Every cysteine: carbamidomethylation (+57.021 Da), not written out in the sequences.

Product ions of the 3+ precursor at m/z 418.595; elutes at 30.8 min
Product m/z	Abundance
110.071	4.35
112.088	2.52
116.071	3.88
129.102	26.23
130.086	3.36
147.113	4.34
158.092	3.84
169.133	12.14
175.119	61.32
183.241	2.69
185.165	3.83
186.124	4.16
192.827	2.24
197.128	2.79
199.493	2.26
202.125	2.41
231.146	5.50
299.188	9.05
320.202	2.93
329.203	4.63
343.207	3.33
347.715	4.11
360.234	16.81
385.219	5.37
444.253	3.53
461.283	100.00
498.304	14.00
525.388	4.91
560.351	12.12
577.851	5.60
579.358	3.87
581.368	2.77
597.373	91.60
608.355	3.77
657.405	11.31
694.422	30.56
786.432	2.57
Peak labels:
175.119  y1
360.234  y3
461.283  y4
231.146  y4^2
560.351  y5
657.405  y6
329.203  y6^2
577.851  y10^2
597.373  b5
299.188  b5^2
694.422  b6
347.715  b6^2
158.092  y1-NH3
343.207  y3-NH3
444.253  y4-NH3
320.202  y6-H2O^2
579.358  b5-H2O
185.165  a2
169.133  int PV-CO
186.124  int GK
197.128  int PV
385.219  int RLD
498.304  int IRLD
112.088  imm R-NH3
Call: VIRLDPVTGKR, probability 99%
Mods: none
Formula: C55H100N18O15
Theoretical neutral mass: 1252.7616 Da
Cleavages seen: 6 of 10
Taxon: Homo sapiens
Residues the ladder does not order: I2-D5, G9-K10

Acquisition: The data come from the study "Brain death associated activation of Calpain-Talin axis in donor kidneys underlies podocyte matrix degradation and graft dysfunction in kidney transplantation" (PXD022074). Sample from Homo sapiens. Sample details: run type: fraction series; material: kidney cortex biopsy, pooled; fraction: gel slice 16. Proteins were subjected to digestion with trypsin. These spectra were measured on Q Exactive HF.